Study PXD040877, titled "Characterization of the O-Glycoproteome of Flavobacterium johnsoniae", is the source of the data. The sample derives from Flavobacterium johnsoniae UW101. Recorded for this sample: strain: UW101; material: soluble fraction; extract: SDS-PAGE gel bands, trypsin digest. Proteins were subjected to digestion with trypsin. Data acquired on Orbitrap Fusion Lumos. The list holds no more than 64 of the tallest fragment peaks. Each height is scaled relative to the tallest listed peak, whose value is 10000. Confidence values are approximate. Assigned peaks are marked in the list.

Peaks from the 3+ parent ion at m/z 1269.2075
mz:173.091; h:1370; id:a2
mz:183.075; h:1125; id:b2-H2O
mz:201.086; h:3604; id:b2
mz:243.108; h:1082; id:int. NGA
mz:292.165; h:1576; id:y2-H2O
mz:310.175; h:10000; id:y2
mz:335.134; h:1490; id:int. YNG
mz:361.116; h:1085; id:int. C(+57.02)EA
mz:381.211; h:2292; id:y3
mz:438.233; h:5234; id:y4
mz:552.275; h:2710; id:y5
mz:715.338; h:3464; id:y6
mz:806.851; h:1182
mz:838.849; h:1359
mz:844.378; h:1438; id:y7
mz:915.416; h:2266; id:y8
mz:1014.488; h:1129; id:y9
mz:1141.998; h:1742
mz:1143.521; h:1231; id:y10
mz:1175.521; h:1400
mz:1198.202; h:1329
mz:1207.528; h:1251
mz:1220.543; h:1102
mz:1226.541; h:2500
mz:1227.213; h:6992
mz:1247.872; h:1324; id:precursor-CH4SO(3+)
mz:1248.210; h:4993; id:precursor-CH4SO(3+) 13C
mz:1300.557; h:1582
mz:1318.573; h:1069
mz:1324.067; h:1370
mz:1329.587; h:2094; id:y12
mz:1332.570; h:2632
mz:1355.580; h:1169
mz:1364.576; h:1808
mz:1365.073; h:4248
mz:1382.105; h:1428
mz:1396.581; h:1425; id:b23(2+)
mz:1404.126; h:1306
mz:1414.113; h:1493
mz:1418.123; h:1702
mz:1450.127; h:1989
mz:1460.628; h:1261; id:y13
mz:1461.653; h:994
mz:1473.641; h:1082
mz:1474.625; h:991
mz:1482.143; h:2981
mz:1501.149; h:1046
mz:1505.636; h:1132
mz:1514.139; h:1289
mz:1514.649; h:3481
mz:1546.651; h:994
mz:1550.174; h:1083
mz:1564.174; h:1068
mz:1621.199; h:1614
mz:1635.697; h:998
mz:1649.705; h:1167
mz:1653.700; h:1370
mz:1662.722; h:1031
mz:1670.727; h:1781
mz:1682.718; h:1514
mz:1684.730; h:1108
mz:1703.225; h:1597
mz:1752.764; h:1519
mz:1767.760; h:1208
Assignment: EAIC(+57.02)EAM(+15.99)SEEM(+15.99)RRDESIYLMGEEVAEYNGAYK
Match probability: 0.40
Other possibilities: EAIC(+57.02)EAMSEEM(+15.99)RRDESIYLM(+15.99)GEEVAEYNGAYK, 0.40; EAIC(+57.02)EAM(+15.99)SEEMRRDESIYLM(+15.99)GEEVAEYNGAYK, 0.10
These differ only in where the modification sits.
Protein match: Transketolase, central region (Fjoh_1475, A5FJW2)
Position in protein: 8-39
Taxon: Flavobacterium johnsoniae